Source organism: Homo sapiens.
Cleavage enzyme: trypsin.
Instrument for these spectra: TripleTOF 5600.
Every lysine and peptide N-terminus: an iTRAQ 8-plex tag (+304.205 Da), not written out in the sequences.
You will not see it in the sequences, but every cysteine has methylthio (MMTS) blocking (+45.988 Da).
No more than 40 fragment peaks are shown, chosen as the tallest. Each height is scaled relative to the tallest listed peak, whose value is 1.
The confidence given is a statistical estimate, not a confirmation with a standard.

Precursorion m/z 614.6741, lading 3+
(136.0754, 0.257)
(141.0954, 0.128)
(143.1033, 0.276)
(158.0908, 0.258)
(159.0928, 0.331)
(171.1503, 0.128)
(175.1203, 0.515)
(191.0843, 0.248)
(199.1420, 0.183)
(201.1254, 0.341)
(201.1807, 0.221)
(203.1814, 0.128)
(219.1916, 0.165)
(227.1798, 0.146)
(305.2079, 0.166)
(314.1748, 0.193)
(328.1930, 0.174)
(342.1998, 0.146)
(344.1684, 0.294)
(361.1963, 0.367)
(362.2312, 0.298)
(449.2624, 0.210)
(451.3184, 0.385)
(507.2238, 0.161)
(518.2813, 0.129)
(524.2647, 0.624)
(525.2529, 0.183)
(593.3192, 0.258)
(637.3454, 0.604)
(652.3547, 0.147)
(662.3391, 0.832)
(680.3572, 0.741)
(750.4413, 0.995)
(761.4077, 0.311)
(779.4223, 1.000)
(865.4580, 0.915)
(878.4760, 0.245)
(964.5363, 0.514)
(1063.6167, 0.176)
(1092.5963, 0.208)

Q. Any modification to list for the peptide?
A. Nope.

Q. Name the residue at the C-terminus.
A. The residue is arginine (R).

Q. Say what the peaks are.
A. 175.12 (y(1) +R); 361.20 (y(2) +W); 524.26 (y(3) +Y); 637.35 (y(4) +L); 750.44 (y(5) +L); 865.46 (y(6) +D); 964.54 (y(7) +V); 362.23 (b(1) +G); 449.26 (b(2) +S); 593.32 (b(4) +SG); 680.36 (b(5) +S); 779.42 (b(6) +V); 878.48 (b(7) +V); 1092.60 (b(9) +VD); 158.09 (y(1)-NH3); 344.17 (y(2)-NH3); 518.28 (b(3)-H2O); 662.34 (b(5)-H2O); 761.41 (b(6)-H2O); 652.35 (a(5)); 136.08 (imm(Y)); 159.09 (imm(W))

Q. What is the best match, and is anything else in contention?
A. GSSGSVVVDLLYWR
Est. probability: 99%

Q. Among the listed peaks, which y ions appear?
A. y1, y2, y3, y4, y5, y6 and y7.

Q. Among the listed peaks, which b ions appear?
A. b1, b2, b4, b5, b6, b7 and b9.

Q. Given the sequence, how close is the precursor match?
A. Expected m/z 614.6736; deviation +0.8 ppm.

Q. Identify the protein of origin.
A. Isoform B of Reticulon-4 (RTN4, Q9NQC3-2), residues 180 to 193.